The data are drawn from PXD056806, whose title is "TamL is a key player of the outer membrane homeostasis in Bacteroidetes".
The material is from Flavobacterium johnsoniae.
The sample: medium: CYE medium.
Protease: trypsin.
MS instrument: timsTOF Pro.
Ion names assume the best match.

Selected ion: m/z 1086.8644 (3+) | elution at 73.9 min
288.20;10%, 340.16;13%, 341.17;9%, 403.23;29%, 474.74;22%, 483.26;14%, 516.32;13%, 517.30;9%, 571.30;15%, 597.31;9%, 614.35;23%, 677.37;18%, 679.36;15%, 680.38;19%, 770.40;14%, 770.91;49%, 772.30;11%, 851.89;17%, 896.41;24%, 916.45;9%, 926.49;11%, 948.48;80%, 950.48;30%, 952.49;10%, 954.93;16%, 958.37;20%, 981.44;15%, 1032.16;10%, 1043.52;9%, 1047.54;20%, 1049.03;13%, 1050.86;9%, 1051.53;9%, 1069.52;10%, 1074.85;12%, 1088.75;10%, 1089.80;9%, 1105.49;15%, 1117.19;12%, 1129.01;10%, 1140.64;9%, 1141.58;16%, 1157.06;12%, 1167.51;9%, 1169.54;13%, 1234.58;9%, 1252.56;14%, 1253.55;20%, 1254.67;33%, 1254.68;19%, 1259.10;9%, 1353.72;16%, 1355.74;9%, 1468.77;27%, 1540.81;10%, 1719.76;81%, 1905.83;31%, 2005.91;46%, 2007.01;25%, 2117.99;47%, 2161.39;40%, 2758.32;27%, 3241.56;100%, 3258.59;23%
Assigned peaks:
288.20 y2
403.23 y3
474.74 y8++
483.26 b5-H2O
516.32 y4
614.35 b6
851.89 y15-NH3++
948.48 y8
1141.58 b11
1252.56 y11
1253.55 y11 isotope
1254.67 b12
1353.72 b13
1468.77 b14
1719.76 y15
1905.83 y17
2007.01 b19
2117.99 y19
2758.32 y25
3258.59 precursor
Candidate: QTGTIINGQEVLVDAPQNQSGC[Carbamidomethyl]PGDYLDLR
Estimated confidence: highly likely, 90%
Other possibilities: none in contention
PTMs: carbamidomethylation on C22; Precursor error: +2.8 ppm; Intensity explained: 43%; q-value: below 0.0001; Protein match: Lipocalin-like domain-containing protein (SAMN05444388_102407, A0A1M5J6U0); Position in protein: 42-71; Protein's organism: Flavobacterium johnsoniae; Observed mass: 3257.571 Da; Stretches of unproven order: Q1-I5, N7-V11, P16-Q19, S20-C22, P23-Y26, L29-R30